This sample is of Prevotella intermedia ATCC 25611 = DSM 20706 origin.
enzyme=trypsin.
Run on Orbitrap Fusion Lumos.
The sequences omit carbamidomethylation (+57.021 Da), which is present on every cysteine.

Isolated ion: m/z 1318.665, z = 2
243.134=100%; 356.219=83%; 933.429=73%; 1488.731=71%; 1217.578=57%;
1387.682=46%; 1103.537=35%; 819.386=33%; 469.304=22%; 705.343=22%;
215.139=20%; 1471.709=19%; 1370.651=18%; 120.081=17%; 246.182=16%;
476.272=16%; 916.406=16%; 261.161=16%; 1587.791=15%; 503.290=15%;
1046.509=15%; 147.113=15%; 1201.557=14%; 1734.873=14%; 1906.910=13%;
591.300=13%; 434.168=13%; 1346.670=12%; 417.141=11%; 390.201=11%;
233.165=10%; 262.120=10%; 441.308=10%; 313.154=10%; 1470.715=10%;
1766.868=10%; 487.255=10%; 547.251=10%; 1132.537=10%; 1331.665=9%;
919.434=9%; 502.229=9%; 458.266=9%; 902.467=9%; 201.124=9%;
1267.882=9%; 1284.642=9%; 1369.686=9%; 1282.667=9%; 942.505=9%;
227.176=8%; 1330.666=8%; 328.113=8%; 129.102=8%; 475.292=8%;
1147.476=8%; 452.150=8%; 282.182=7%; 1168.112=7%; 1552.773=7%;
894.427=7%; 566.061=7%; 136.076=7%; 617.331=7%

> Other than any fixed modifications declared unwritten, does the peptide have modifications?
Modifications to report: none.

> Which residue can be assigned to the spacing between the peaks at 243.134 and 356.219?
Gap 113.085: leucine or isoleucine (L/I), residue mass 113.084.

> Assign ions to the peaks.
243.13 [b2], 356.22 [b3], 933.43 [y8], 1488.73 [y14], 1217.58 [y11], 1387.68 [y13], 1103.54 [y10], 819.39 [y7], 469.30 [b4], 705.34 [y6], 215.14 [a2], 1471.71 [y14-NH3], 1370.65 [y13-NH3], 120.08 [F immonium], 246.18 [y2], 476.27 [y4], 916.41 [y8-NH3], 261.16 [LF internal], 1587.79 [y15], 503.29 [EILF internal], 1046.51 [y9], 147.11 [y1], 1734.87 [y16], 1906.91 [y18], 591.30 [y5], 434.17 [FNGD internal], 233.17 [LF-CO internal], 262.12 [FN internal], 441.31 [a4], 1470.72 [y14-H2O], 1132.54 [y21-NH3^2+], 1331.67 [y12 isotope], 458.27 [y4-H2O], 902.47 [b8], 201.12 [VT internal], 227.18 [IL internal], 1330.67 [y12], 129.10 [y1-H2O]

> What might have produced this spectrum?
LEILFNGDFVTGINGINNNDTEVK (confident)